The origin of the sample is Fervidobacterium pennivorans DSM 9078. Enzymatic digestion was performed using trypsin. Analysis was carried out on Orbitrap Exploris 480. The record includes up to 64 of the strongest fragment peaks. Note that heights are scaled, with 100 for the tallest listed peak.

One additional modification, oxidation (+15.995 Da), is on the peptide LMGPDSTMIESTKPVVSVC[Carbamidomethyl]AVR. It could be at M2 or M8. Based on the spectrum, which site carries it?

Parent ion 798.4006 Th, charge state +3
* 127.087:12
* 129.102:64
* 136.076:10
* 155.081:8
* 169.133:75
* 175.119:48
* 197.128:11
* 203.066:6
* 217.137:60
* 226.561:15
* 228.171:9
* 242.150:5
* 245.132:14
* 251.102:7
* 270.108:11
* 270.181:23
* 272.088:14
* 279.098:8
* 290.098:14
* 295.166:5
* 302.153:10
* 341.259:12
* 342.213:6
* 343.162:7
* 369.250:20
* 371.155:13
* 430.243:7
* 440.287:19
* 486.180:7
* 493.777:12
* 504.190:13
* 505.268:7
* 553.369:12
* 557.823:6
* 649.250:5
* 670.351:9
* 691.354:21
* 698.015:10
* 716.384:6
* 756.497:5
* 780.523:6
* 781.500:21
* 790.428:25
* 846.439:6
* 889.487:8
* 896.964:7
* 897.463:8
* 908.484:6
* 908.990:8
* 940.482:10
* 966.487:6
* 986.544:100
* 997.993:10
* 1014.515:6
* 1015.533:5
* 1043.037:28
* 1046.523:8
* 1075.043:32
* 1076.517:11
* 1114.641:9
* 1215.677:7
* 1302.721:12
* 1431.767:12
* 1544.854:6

The observation of b2 at 245.132, b3 at 302.153 and y20^2 at 1075.043 is consistent with M8 and inconsistent with M2. Assigned site M8: LMGPDSTM[Oxidation]IESTKPVVSVC[Carbamidomethyl]AVR.

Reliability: confident, 99%
Marked peaks:
GP-CO internal	127.087
GP internal	155.081
PV-CO internal	169.133
y1	175.119
PV internal	197.128
DS internal	203.066
a2	217.137
b2	245.132
GPD internal	270.108
b3	302.153
y9^2	493.777
y10^2	557.823
y6	691.354
y19^3	698.015
y13^2	716.384
y7	790.428
y15^2	846.439
y8	889.487
y16^2	896.964
y16^2 isotope	897.463
y17-CH4SO^2	908.484
y17-CH4SO^2 isotope	908.990
y17^2	940.482
y9	986.544
y18^2	997.993
y20-CH4SO^2	1043.037
y19^2	1046.523
y20^2	1075.043
y10	1114.641
y11	1215.677
y12	1302.721
y13	1431.767
y14	1544.854